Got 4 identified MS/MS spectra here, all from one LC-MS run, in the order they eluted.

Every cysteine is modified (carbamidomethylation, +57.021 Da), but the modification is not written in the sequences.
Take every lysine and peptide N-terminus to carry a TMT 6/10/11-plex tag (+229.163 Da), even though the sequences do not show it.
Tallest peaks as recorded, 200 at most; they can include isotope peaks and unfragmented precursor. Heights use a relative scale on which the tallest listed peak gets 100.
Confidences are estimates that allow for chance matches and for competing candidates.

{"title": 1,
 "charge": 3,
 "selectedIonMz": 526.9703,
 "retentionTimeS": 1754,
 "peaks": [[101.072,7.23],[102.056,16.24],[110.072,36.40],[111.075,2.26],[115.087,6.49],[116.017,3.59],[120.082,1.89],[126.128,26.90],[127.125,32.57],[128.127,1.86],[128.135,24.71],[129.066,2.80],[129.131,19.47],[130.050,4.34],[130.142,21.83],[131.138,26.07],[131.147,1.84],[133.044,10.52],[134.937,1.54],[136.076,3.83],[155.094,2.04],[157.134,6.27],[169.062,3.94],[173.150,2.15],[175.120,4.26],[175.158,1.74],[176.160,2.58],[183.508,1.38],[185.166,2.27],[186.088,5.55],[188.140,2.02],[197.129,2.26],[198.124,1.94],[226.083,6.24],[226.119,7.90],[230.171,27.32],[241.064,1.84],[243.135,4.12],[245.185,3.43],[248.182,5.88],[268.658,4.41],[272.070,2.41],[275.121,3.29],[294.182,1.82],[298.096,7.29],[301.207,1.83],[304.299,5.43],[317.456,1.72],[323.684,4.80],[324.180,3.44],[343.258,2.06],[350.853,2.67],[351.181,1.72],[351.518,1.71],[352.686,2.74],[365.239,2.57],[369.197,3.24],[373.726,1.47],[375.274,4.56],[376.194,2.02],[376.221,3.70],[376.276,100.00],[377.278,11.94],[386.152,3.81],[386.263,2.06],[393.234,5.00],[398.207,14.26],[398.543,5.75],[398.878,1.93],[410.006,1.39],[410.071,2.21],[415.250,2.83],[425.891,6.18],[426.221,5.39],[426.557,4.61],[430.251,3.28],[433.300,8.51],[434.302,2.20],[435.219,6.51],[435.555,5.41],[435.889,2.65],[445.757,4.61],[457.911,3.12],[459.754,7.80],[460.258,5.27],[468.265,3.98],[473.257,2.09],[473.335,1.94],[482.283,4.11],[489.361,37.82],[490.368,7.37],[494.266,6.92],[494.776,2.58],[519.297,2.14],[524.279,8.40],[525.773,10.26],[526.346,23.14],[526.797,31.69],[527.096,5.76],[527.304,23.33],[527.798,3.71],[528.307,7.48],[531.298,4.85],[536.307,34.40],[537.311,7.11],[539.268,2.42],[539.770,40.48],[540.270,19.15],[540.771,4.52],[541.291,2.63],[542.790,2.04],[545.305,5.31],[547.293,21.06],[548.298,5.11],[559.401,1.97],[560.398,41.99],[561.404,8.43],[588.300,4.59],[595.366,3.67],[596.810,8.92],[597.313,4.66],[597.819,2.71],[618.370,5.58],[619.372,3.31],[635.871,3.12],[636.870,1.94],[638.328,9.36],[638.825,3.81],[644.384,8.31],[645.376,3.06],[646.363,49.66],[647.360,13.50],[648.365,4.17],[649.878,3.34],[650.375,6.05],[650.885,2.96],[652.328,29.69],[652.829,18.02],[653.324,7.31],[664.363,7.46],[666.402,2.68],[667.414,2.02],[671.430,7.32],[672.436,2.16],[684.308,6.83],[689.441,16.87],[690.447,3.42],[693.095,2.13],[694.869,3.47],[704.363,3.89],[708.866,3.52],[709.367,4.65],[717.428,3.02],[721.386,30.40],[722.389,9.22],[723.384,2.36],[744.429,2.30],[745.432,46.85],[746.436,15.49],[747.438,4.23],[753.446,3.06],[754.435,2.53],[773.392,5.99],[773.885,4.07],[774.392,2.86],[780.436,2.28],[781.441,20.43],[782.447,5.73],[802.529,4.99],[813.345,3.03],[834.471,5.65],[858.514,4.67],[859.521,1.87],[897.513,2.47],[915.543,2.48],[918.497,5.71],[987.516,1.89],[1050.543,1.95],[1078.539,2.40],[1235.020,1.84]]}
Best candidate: TSEVVIGQCK, probability 99%
Labelled peaks: y1 +K (376.28), y2 +C (536.31), y2++ (268.66), y3 +Q (664.36), y4 +G (721.39), y5 +I (834.47), b3 +TSE (547.29), b4 +V (646.36), b5 +V (745.43), b6 +I (858.51), b7 +G (915.54), y4-NH3 (704.36), y4-NH3++ (352.69), a3 (519.30), a4 (618.37), immonium Q (101.07), immonium E (102.06), immonium C(cam) (133.04), tag ion (230.17), reporter (126.13), reporter (127.13), reporter (128.13), reporter (128.14), reporter (129.13), reporter (130.14), reporter (131.14), reporter (131.15), y1 13C (377.28), y2 13C (537.31), b3 13C (548.30), a4 13C (619.37), y4 13C (722.39), b5 13C (746.44), b5 13C2 (747.44), b6 13C (859.52)
Probable second peptide in the scan: AETLHHCPQLEALK (4+, m/z 527.05): b2 (430.25), y2 (489.36), b3 (531.30), y3 (560.40), b4 (644.38), y4 (689.44), b5 (781.44), y5 (802.53), b6 (918.50)

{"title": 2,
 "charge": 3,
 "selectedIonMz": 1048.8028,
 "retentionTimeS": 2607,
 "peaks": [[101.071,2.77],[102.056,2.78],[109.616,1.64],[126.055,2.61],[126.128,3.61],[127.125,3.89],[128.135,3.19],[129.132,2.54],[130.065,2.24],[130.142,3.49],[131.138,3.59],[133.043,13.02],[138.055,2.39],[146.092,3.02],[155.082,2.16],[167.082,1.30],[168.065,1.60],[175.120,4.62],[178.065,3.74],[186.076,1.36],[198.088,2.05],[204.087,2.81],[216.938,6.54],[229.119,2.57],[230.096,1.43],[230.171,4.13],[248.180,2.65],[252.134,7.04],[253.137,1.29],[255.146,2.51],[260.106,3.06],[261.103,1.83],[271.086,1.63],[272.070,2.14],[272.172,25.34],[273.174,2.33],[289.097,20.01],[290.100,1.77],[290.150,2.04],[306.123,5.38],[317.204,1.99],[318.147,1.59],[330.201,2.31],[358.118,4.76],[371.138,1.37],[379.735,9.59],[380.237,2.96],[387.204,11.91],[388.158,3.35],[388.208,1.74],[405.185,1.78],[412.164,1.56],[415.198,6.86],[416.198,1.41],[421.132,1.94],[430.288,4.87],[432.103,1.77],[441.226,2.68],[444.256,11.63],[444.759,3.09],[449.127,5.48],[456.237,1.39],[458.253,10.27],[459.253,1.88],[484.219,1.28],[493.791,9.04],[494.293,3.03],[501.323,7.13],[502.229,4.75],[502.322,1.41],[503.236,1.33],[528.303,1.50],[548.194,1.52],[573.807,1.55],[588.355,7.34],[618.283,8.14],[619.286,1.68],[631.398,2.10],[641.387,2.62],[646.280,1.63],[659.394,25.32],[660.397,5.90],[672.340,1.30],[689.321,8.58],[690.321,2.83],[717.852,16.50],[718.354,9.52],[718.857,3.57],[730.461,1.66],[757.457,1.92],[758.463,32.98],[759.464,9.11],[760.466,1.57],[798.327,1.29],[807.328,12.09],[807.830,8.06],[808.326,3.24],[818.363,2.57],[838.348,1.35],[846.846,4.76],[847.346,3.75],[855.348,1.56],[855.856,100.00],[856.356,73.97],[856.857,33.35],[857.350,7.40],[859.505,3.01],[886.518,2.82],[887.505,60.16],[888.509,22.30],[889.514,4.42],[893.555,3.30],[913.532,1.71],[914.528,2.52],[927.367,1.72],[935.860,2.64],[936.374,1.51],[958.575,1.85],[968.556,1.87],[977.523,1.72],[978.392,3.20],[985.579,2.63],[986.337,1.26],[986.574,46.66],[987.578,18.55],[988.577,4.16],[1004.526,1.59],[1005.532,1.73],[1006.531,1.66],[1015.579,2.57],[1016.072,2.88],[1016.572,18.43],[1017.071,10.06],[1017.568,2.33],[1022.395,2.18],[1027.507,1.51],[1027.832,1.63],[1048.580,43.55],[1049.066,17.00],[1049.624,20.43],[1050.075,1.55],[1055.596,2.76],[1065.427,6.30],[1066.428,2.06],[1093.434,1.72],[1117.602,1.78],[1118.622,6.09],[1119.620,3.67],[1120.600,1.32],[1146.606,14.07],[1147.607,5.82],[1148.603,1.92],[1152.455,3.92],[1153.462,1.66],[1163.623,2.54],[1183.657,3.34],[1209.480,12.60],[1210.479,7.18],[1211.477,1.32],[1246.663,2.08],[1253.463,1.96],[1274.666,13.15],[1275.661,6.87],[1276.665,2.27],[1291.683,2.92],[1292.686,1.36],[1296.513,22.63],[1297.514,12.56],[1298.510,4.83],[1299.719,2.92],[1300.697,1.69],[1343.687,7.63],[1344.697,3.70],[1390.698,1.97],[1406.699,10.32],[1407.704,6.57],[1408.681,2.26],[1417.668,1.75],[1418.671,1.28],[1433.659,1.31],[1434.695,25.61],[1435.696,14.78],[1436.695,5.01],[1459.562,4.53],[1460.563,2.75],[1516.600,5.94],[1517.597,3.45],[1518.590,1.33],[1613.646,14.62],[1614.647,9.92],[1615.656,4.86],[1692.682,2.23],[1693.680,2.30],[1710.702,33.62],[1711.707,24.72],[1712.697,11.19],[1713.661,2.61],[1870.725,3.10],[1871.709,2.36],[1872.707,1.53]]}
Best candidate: SIASAVEVCQCPPGYSGSSCEACWPR, probability 99%
Labelled peaks: y1 +R (175.12), y2 +P (272.17), y3 +W (458.25), y4 +C (618.28), y5 +A (689.32), y6 +E (818.36), y7 +C (978.39), y8 +S (1065.43), y9 +S (1152.46), y10 +G (1209.48), y11 +S (1296.51), y13 +GY (1516.60), y14 +P (1613.65), y14++ (807.33), y15 +P (1710.70), y15++ (855.86), y16 +C (1870.73), b1 +S (317.20), b2 +I (430.29), b3 +A (501.32), b4 +S (588.36), b5 +A (659.39), b6 +V (758.46), b7 +E (887.51), b8 +V (986.57), b9 +C (1146.61), b10 +Q (1274.67), b11 +C (1434.70), y2-NH3 (255.15), y3-NH3 (441.23), y14-H2O++ (798.33), y15-H2O (1692.68), y15-H2O++ (846.85), b5-H2O (641.39), b8-H2O (968.56), b11-NH3 (1417.67), a5 (631.40), a7 (859.51), a8 (958.58), a10 (1246.66), a11 (1406.70), internal PG (155.08), internal VE (229.12), internal PPG (252.13), internal VC (260.11), internal CQ-CO (261.10), internal CQ (289.10), internal PGY (318.15), internal CPPG (412.16), internal PPGY (415.20), internal CQC (449.13), internal PPGYS (502.23), internal VCQC (548.19), immonium Q (101.07), immonium E (102.06), immonium C(cam) (133.04), tag ion (230.17), reporter (126.13), reporter (127.13), reporter (128.14), reporter (129.13), reporter (130.14), reporter (131.14), internal PPG 13C (253.14), y2 13C (273.17), internal CQ 13C (290.10), internal PPGY 13C (416.20), y3 13C (459.25), b3 13C (502.32), internal PPGYS 13C (503.24), y4 13C (619.29), b5 13C (660.40), y5 13C (690.32), b6 13C (759.46), b6 13C2 (760.47), y14++ 13C (807.83), y14++ 13C2 (808.33), y15-H2O++ 13C (847.35), y15++ 13C (856.36), y15++ 13C2 (856.86), b7 13C (888.51), b7 13C2 (889.51), b8 13C (987.58), b8 13C2 (988.58), y8 13C (1066.43), b9 13C (1147.61), b9 13C2 (1148.60), y9 13C (1153.46), y10 13C (1210.48), y10 13C2 (1211.48), b10 13C (1275.66), b10 13C2 (1276.67), y11 13C (1297.51), y11 13C2 (1298.51), a11 13C (1407.70), b11-NH3 13C (1418.67), b11 13C (1435.70), b11 13C2 (1436.70), y13 13C (1517.60), y13 13C2 (1518.59), y14 13C (1614.65), y14 13C2 (1615.66), y15-H2O 13C (1693.68), y15 13C (1711.71), y15 13C2 (1712.70)

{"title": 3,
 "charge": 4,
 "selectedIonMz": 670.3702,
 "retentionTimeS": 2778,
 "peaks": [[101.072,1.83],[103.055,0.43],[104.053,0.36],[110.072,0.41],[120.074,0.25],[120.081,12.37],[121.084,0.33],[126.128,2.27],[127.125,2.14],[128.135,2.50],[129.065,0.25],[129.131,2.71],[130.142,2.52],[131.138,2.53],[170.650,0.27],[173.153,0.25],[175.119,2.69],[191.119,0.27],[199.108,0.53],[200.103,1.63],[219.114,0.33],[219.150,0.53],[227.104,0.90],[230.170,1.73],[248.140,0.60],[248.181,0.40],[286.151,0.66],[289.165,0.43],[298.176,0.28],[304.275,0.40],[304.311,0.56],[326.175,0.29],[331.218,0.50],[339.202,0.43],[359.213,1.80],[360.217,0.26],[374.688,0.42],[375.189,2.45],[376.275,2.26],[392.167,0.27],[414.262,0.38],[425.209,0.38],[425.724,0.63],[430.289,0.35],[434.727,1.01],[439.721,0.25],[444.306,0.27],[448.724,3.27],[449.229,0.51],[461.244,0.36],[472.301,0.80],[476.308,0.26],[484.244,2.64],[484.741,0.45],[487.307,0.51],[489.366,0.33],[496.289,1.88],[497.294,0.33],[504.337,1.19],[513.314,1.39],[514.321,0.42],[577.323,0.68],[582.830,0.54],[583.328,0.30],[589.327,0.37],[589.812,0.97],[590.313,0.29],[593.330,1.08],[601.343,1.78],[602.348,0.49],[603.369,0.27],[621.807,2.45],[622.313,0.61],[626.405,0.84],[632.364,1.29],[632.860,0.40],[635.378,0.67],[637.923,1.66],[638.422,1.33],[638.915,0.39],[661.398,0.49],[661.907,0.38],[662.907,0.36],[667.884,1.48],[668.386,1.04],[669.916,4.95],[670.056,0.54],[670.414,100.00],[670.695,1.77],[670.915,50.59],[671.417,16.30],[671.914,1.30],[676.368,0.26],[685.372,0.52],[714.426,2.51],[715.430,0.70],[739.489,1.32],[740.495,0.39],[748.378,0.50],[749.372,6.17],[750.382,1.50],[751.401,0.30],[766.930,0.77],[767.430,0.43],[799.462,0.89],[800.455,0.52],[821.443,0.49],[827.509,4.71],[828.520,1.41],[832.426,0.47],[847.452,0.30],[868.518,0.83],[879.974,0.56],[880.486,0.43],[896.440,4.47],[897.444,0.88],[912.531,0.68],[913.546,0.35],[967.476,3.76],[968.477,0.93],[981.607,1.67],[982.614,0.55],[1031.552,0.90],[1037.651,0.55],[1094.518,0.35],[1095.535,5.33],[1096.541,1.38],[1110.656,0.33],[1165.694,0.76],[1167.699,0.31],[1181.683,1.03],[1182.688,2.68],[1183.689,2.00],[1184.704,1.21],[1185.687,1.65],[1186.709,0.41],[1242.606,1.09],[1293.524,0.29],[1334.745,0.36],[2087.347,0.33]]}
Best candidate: KFDEWVAPTPEVADMQK, probability 99%
Labelled peaks: y1 +K (376.28), y2 +Q (504.34), y3 +M (635.38), y5 +AD (821.44), b5++ (582.83), b6++ +V (632.36), b7 +A (1334.75), b7++ (667.88), b9++ +PT (766.93), b11++ +PE (879.97), y2-NH3 (487.31), y7-H2O (1031.55), internal PEV (326.18), immonium Q (101.07), immonium M (104.05), immonium F (120.08), tag ion (230.17), reporter (126.13), reporter (127.13), reporter (128.14), reporter (129.13), reporter (130.14), reporter (131.14), immonium F 13C (121.08), b5++ 13C (583.33), b6++ 13C (632.86), b7++ 13C (668.39), b9++ 13C (767.43)
Probable second peptide in the scan: ELEIIPLQR (2+, m/z 670.41): y1 (175.12), b2 (472.30), y4 (513.31), b3 (601.34), y5 (626.41), b4 (714.43), y6 (739.49), b5 (827.51), b7 (1037.65)

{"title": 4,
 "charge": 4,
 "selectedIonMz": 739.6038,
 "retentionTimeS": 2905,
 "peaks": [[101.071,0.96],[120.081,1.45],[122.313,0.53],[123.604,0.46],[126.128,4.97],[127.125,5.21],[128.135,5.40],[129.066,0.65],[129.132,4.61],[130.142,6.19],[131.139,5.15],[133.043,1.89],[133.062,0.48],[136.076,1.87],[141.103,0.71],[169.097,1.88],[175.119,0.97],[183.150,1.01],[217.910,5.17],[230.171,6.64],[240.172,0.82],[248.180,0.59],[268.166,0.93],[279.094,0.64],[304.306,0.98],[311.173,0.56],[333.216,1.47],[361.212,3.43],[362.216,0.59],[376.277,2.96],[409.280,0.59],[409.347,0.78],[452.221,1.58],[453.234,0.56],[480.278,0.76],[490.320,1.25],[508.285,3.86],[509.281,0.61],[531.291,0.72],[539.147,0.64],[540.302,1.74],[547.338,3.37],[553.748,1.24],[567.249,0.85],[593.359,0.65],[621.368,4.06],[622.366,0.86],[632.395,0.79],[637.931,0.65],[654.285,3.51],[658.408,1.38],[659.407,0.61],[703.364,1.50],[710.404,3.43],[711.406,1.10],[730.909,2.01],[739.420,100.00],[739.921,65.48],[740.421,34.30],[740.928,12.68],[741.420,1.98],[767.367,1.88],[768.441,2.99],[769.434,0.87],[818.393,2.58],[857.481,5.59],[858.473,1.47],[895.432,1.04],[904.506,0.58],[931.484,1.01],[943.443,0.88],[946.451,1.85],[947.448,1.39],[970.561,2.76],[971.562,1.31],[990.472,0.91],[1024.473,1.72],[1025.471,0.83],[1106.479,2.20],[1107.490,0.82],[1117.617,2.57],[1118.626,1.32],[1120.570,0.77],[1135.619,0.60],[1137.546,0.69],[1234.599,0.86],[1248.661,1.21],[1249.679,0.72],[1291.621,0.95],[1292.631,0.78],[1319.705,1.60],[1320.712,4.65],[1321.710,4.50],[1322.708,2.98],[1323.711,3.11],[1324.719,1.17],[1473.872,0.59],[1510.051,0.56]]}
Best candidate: YFYDQCPAVAGYGPIEQLSDYNR, probability 99%
Labelled peaks: y1 +R (175.12), y3 +YN (452.22), y4 +D (567.25), y5 +S (654.29), y6 +L (767.37), y7 +Q (895.43), y8 +E (1024.47), y9 +I (1137.55), y10 +P (1234.60), y11 +G (1291.62), b2 +YF (540.30), b3 +Y (703.36), b4 +D (818.39), b5 +Q (946.45), b6 +C (1106.48), internal PAV (268.17), immonium Q (101.07), immonium F (120.08), immonium C(cam) (133.04), immonium Y (136.08), tag ion (230.17), reporter (126.13), reporter (127.13), reporter (128.14), reporter (129.13), reporter (130.14), reporter (131.14), b5 13C (947.45), y8 13C (1025.47), b6 13C (1107.49), y11 13C (1292.63)

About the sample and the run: Sampled organism(s): Rattus norvegicus. The study asks how gonadotropin-releasing hormone (GnRH) stimulation changes protein abundance and protein phosphorylation in the rat adenohypophysis, in relation to FSH synthesis and secretion. Male rats received a GnRH analog (gonadorelin) or served as negative controls, three pooled replicates per group. Samples were TMT-labelled, combined, fractionated by high-pH HPLC and analysed for the proteome and an IMAC-enriched phosphoproteome. Recorded for this sample: material: adenohypophysis; multiplexed conditions: negative control and GnRH (gonadorelin) treated. Proteolytic enzyme: trypsin. MS/MS on Q Exactive HF, fragmentation by HCD.